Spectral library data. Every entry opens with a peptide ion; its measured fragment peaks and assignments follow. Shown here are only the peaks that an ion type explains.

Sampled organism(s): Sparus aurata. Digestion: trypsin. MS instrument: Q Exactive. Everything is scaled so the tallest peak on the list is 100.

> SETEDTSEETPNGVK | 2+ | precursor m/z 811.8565
```text
(129.102, 32) = y_1-H2O,
(130.086, 22) = y_1-NH3,
(147.113, 29) = y_1,
(189.087, 44) = a_2,
(203.102, 20) = ET-CO internal,
(217.082, 100) = b_2,
(231.098, 25) = ET internal,
(300.119, 28) = b_3-H2O,
(318.130, 22) = b_3,
(346.124, 34) = TED internal,
(429.161, 34) = b_4-H2O,
(514.300, 93) = y_5,
(615.345, 33) = y_6,
(744.390, 40) = y_7,
(873.434, 51) = y_8,
(960.462, 90) = y_9,
(1061.509, 41) = y_10,
(1176.537, 64) = y_11
```
Certainty: 99%